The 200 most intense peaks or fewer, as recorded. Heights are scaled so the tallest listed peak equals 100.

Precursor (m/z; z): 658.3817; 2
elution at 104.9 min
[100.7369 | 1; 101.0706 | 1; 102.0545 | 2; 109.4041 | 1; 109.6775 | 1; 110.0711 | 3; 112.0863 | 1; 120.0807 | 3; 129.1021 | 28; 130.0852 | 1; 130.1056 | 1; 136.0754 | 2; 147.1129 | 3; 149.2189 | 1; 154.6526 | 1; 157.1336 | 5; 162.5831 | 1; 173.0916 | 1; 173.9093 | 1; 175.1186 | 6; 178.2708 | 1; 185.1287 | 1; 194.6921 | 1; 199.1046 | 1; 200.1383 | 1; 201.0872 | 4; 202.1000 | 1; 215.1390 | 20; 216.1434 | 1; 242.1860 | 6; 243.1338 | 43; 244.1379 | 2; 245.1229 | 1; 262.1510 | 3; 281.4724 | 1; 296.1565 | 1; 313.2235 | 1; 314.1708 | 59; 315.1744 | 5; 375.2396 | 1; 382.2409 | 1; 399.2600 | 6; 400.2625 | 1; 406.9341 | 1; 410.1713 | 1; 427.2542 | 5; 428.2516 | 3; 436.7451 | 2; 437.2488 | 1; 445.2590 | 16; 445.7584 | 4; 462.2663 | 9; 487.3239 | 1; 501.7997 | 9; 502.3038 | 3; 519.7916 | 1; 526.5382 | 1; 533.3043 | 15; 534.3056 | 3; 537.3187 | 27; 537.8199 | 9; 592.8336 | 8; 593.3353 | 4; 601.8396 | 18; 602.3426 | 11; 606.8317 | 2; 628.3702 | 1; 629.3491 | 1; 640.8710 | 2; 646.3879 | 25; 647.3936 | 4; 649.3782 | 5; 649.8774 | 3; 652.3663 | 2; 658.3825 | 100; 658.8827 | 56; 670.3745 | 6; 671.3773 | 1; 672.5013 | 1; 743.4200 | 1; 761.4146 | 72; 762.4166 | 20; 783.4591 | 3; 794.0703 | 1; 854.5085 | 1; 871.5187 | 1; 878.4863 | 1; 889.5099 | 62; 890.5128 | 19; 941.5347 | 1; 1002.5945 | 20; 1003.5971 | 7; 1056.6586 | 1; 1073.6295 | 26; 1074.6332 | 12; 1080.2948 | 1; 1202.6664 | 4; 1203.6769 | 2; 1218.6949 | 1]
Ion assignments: 175.12 y1 +R, 262.15 y2 +S, 462.27 y4 +SL, 533.30 y5 +A, 646.39 y6 +L, 761.41 y7 +D, 889.51 y8 +K, 445.26 y8^2, 1002.59 y9 +L, 501.80 y9^2, 1073.63 y10 +A, 537.32 y10^2, 1202.67 y11 +E, 601.84 y11^2, 243.13 b2 +LE, 314.17 b3 +A, 427.25 b4 +L, 670.37 b6 +KD, 783.46 b7 +L, 941.53 b9 +AS, 244.14 y2-H2O, 245.12 y2-NH3, 436.75 y8-NH3^2, 592.83 y11-H2O^2, 296.16 b3-H2O, 652.37 b6-H2O, 215.14 a2, 399.26 a4, 649.38 parent-H2O^2, 658.38 parent^2, 157.13 internal-AL-CO, 173.09 internal-EA-CO, 185.13 internal-AL, 201.09 internal-EA, 242.19 internal-LK, 313.22 internal-ALK, 428.25 internal-ALKD, 102.05 E immonium, 112.09 R-NH3 immonium, 216.14 a2+i, 315.17 b3+i, 400.26 a4+i, 437.25 y8-NH3^2+i, 445.76 y8^2+i, 502.30 y9^2+i, 534.31 y5+i, 537.82 y10^2+i, 593.34 y11-H2O^2+i, 602.34 y11^2+i, 647.39 y6+i, 649.88 parent-H2O^2+i, 658.88 parent^2+i, 671.38 b6+i, 762.42 y7+i, 890.51 y8+i, 1003.60 y9+i, 1074.63 y10+i, 1203.68 y11+i
Interpretation: LEALKDLASLSR
Confidence: very high, 99%
PTMs: none; Elemental formula: C57H102N16O19; Calculated mass: 1314.7507 Da; Precursor error: -1.4 ppm; Cleavages seen: 11 of 11; Protein: Engulfment and cell motility protein 1 (ELMO1, Q92556); Observed mass: 1314.749 Da; Order not shown by the fragments: none

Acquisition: The sample originates from Homo sapiens. Peptides were generated by digestion with trypsin. Fragment ions were generated by HCD.